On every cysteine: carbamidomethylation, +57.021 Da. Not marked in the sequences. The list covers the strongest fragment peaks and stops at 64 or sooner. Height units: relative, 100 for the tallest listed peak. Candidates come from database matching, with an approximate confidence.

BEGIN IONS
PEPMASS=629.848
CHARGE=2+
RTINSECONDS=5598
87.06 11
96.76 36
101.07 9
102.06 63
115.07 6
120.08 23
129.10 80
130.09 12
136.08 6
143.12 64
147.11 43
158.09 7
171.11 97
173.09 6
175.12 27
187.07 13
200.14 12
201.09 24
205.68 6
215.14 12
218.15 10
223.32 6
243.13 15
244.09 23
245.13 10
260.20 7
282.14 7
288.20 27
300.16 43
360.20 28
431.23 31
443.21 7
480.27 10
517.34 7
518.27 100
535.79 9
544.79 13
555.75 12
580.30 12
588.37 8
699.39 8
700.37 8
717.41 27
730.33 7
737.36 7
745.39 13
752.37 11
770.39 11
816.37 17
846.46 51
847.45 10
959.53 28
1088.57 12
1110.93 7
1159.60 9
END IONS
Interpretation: VAELEEAEKIK 99%
Calculated mass: 1257.6816 Da | Bonds covered: 8 of 10 | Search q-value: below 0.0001 | From protein: T-complex protein 1 subunit beta (TRIADDRAFT_61824, B3SC24) | Measured neutral mass: 1257.681 Da
Fragment annotation: 102.06 -> E immonium, 129.10 -> y1-H2O, 130.09 -> y1-NH3, 143.12 -> a2, 147.11 -> y1, 171.11 -> b2, 260.20 -> y2, 282.14 -> b3-H2O, 300.16 -> b3, 443.21 -> internal AELE, 480.27 -> y8^2, 517.34 -> y4, 535.79 -> y9-H2O^2, 544.79 -> y9^2, 588.37 -> y5, 717.41 -> y6, 846.46 -> y7, 959.53 -> y8, 1088.57 -> y9
Probably co-isolated: KLDNEVAEGGENLSAGQR [z=3] - 175.12 -> y1, 360.20 -> y3, 431.23 -> y4, 518.27 -> y5, 745.39 -> y7

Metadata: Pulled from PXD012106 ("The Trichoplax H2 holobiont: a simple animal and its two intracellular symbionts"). The specimen is from Trichoplax sp. H2. Conditions of this sample: material: whole animals. Protease used: trypsin. Peptides were fragmented with HCD and the spectra were recorded on Q Exactive.